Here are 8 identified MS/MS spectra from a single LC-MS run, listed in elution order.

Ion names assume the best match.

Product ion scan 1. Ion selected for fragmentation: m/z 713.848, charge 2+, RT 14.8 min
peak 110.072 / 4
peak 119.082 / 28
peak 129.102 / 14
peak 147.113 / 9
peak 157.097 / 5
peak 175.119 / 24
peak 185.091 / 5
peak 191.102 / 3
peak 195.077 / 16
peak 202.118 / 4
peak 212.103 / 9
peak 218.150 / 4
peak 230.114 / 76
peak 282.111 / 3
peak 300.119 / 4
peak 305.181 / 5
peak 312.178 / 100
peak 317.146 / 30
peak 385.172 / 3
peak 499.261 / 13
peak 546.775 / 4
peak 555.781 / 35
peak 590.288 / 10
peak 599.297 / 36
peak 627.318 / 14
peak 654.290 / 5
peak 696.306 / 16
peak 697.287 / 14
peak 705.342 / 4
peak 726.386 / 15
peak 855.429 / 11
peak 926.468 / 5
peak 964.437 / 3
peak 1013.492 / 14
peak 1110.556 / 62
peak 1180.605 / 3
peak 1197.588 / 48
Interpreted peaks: y1 +K at 147.113, y2 +A at 218.150, y3 +S at 305.181, y5 +GH at 499.261, y6 +Q at 627.318, y7 +V at 726.386, y8 +E at 855.429, y9 +A at 926.468, y10 +S at 1013.492, y11 +P at 1110.556, y11++ at 555.781, y12 +S at 1197.588, y12++ at 599.297, b2 +TQ at 230.114, b3 +S at 317.146, y1-H2O at 129.102, y11-H2O++ at 546.775, y12-H2O++ at 590.288, b2-H2O at 212.103, b3-NH3 at 300.119, a2 at 202.118, p-NH3++ at 705.342, internal SP-CO at 157.097, internal SP at 185.091, internal PSAE at 385.172, imm. H at 110.072
Putative peptide: TQSPSAEVQGHSAK
Chance of being right: 99%

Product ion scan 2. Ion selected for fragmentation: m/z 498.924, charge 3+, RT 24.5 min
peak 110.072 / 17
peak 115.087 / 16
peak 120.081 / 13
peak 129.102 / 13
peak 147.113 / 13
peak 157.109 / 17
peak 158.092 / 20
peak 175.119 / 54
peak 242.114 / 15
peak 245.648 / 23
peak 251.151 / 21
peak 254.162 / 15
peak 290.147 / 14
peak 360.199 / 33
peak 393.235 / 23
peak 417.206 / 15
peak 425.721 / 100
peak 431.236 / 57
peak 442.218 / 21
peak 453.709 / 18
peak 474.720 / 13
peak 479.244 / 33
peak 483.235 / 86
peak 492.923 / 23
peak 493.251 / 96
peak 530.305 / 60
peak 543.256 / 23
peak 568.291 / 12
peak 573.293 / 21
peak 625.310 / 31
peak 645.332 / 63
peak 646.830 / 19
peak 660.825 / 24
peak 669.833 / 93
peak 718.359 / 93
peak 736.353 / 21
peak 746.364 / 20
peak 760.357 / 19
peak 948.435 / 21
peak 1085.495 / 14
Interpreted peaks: y1 +R at 175.119, y4 +GGA at 360.199, y5 +A at 431.236, y6 +V at 530.305, y7 +D at 645.332, y8 +D at 760.357, y11++ +PPM at 543.256, y13++ +PR at 669.833, b2 +RP at 254.162, b7++ at 425.721, b8++ +D at 483.235, b10++ +VA at 568.291, b12++ +GG at 625.310, b13++ +A at 660.825, y1-H2O at 157.109, y1-NH3 at 158.092, b3-NH3 at 393.235, b4-NH3++ at 245.648, b7-NH3++ at 417.206, b8-NH3 at 948.435, b8-NH3++ at 474.720, p-H2O+++ at 492.923, p-NH3+++ at 493.251
Putative peptide: RPRPPMDDVAGGAR
Chance of being right: 99%

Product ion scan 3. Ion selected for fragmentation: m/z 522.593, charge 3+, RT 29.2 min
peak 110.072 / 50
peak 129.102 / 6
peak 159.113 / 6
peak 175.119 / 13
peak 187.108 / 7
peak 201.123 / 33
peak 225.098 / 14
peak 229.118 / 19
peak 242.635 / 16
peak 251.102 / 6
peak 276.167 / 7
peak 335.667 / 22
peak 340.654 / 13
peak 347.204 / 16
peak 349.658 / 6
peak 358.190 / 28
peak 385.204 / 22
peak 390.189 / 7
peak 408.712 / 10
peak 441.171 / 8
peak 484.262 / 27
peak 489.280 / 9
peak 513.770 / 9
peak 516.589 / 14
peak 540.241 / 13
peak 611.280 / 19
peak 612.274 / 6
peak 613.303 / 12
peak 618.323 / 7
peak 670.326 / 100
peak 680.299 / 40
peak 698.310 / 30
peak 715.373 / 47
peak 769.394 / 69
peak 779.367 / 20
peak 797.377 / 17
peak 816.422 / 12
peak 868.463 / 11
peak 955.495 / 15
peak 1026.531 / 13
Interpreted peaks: y1 +R at 175.119, y2 +T at 276.167, y3 +A at 347.204, y4 +H at 484.262, y4++ at 242.635, y5 +E at 613.303, y6 +G at 670.326, y6++ at 335.667, y7 +V at 769.394, y7++ at 385.204, y8 +V at 868.463, y9 +S at 955.495, y10 +A at 1026.531, y10++ at 513.770, b2 +HS at 225.098, b4 +ES at 441.171, b5 +V at 540.241, b6 +A at 611.280, b7 +S at 698.310, b7++ at 349.658, b8 +V at 797.377, b7-H2O at 680.299, b7-H2O++ at 340.654, b8-H2O at 779.367, b8-H2O++ at 390.189, p-H2O+++ at 516.589, internal SV-CO at 159.113, internal SV at 187.108, imm. H at 110.072
Putative peptide: HSESVASVVGEHATR
Chance of being right: 99%

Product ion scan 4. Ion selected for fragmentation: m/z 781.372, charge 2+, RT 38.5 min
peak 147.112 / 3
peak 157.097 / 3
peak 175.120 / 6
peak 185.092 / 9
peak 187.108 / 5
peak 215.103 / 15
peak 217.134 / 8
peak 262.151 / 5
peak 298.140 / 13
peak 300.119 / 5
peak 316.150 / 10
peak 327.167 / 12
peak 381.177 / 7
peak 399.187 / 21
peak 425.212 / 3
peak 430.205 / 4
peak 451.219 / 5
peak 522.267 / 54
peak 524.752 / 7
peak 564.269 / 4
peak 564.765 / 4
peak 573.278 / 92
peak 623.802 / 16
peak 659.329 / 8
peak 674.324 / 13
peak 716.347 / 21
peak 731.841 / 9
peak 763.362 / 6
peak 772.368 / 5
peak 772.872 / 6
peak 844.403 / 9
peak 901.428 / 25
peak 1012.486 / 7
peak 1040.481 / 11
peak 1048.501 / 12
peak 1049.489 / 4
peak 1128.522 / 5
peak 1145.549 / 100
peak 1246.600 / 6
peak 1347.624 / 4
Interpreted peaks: y1 +R at 175.120, y2 +S at 262.151, y3 +Y at 425.212, y4 +P at 522.267, y5 +H at 659.329, y6 +G at 716.347, y7 +Q at 844.403, y8 +G at 901.428, y8++ at 451.219, y9 +F at 1048.501, y9++ at 524.752, y10 +P at 1145.549, y10++ at 573.278, y11 +T at 1246.600, y11++ at 623.802, y12++ +T at 674.324, y13++ +D at 731.841, b2 +VD at 215.103, b3 +T at 316.150, b10 at 1040.481, y10-NH3 at 1128.522, y10-H2O++ at 564.269, y10-NH3++ at 564.765, b3-H2O at 298.140, b4-H2O at 399.187, a2 at 187.108, a10 at 1012.486, p-H2O++ at 772.368, p-H2O++ isotope at 772.872
Putative peptide: VDTTPFGQGHPYSR
Chance of being right: 99%

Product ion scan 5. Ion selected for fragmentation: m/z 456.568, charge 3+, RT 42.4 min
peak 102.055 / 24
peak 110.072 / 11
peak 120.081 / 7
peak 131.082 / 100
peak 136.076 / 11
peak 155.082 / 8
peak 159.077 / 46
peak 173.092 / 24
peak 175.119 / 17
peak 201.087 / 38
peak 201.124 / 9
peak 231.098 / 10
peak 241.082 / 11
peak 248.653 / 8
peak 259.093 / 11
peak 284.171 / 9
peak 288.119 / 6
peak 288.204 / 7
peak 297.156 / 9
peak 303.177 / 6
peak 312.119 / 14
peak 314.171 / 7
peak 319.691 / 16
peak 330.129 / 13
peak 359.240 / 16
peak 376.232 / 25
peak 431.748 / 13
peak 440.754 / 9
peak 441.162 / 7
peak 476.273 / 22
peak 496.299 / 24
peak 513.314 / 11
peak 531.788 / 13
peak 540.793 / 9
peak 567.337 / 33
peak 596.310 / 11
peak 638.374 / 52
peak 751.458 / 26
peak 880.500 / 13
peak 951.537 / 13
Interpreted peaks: y1 +R at 175.119, y2 +I at 288.204, y3 +A at 359.240, y4 +H at 496.299, y4++ at 248.653, y5 +A at 567.337, y5++ at 284.171, y6 +A at 638.374, y6++ at 319.691, y7 +L at 751.458, y7++ at 376.232, y8 +E at 880.500, y8++ at 440.754, y9 +A at 951.537, y9++ at 476.273, y10++ +E at 540.793, b2 +SA at 159.077, b3 +E at 288.119, y8-H2O++ at 431.748, y10-H2O++ at 531.788, y11-H2O++ at 596.310, a2 at 131.082, internal AE-CO at 173.092, internal AE at 201.087, internal EE-CO at 231.098, internal EE-H2O at 241.082, internal EE at 259.093, internal AEE-H2O at 312.119, internal AEL at 314.171, internal AEE at 330.129, imm. E at 102.055, imm. H at 110.072
Putative peptide: SAEEAELAAHAIR
Chance of being right: 99%

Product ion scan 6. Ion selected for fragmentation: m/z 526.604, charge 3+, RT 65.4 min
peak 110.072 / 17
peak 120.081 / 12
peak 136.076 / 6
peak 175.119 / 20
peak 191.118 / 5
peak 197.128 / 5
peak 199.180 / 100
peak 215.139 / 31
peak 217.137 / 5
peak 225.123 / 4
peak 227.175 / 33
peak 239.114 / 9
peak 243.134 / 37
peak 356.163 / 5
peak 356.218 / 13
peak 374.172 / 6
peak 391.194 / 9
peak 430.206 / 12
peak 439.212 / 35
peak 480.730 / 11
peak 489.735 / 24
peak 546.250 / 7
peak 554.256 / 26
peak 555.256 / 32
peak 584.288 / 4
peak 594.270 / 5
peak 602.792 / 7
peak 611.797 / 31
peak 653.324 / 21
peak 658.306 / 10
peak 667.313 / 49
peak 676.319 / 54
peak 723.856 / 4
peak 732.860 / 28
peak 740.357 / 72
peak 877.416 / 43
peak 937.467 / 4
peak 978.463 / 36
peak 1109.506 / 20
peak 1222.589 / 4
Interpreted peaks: y1 +R at 175.119, y3 +SE at 391.194, y4 +Y at 554.256, y5 +V at 653.324, y6 +S at 740.357, y7 +H at 877.416, y7++ at 439.212, y8 +T at 978.463, y8++ at 489.735, y9 +M at 1109.506, y9++ at 555.256, y10 +L at 1222.589, y10++ at 611.797, y11++ +E at 676.319, y12++ +L at 732.860, b2 +LL at 227.175, b3 +E at 356.218, y7-H2O++ at 430.206, y8-H2O++ at 480.730, y9-H2O++ at 546.250, y10-H2O++ at 602.792, y11-H2O++ at 667.313, y12-H2O++ at 723.856, a2 at 199.180, internal LE-CO at 215.139, internal LE-H2O at 225.123, internal TH at 239.114, internal LE at 243.134, internal ELM-H2O at 356.163, internal ELM at 374.172, imm. H at 110.072, imm. Y at 136.076
Putative peptide: LLELMTHSVYSER
Chance of being right: 99%

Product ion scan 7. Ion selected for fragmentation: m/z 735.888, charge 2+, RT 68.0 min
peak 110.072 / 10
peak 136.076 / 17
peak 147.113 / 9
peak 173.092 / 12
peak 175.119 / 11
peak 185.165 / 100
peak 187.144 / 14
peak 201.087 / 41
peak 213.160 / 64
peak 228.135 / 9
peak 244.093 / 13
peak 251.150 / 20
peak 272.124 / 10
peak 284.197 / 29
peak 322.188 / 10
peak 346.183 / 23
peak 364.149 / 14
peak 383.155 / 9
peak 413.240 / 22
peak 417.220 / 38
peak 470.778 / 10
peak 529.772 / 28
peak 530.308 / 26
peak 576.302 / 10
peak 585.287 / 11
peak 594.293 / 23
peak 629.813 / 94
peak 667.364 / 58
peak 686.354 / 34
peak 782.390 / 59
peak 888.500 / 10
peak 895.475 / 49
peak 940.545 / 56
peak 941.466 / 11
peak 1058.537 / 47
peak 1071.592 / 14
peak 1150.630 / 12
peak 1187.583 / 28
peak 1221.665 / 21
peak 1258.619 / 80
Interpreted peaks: y1 +R at 175.119, y4 +GGG at 346.183, y5 +A at 417.220, y6 +L at 530.308, y7 +H at 667.364, y8 +D at 782.390, y9 +L at 895.475, y10 +Y at 1058.537, y10++ at 529.772, y11 +E at 1187.583, y11++ at 594.293, y12 +A at 1258.619, y12++ at 629.813, y13++ +I at 686.354, b2 +VI at 213.160, b3 +A at 284.197, b4 +E at 413.240, b5 +Y at 576.302, b8 +LDH at 941.466, y11-H2O++ at 585.287, a2 at 185.165, internal AE-CO at 173.092, internal AE at 201.087, internal HL at 251.150, internal HLA at 322.188, internal AEY at 364.149, imm. H at 110.072, imm. Y at 136.076
Putative peptide: VIAEYLDHLAGGGR
Chance of being right: 99%

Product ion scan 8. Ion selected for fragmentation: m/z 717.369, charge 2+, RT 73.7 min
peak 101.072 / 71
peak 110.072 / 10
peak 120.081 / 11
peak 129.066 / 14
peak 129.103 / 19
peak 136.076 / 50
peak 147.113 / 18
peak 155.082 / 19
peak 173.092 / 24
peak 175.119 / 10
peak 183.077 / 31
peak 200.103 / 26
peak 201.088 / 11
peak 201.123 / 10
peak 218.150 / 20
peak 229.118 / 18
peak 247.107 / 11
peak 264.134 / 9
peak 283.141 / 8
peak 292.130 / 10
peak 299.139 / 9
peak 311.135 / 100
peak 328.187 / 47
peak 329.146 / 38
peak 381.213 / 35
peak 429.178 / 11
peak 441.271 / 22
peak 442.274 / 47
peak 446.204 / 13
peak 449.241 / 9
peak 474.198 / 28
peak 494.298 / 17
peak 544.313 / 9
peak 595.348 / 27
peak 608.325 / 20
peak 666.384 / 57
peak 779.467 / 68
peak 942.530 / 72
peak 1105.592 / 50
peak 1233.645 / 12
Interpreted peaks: y1 +K at 147.113, y2 +A at 218.150, y3 +Y at 381.213, y4 +L at 494.298, y5 +T at 595.348, y6 +A at 666.384, y7 +L at 779.467, y8 +Y at 942.530, y9 +Y at 1105.592, y10 +Q at 1233.645, b2 +EA at 201.088, b3 +Q at 329.146, y1-H2O at 129.103, y2-NH3 at 201.123, y10-H2O++ at 608.325, b2-H2O at 183.077, b3-H2O at 311.135, b4-H2O at 474.198, a2 at 173.092, internal AQ at 200.103, internal QY-CO at 264.134, internal QY at 292.130, internal YLAT at 449.241, imm. Q at 101.072, imm. Y at 136.076
Putative peptide: EAQYYLATLYAK
Chance of being right: 99%

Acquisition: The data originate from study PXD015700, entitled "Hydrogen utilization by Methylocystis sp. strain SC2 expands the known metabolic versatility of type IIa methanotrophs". Biological source: Methylocystis hydrogenophila. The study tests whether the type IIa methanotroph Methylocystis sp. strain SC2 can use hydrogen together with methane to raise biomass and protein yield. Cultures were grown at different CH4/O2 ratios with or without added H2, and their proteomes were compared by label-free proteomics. The sample: strain: SC2; material: cells. Protease for the digest: trypsin. The peptides were measured on Q Exactive.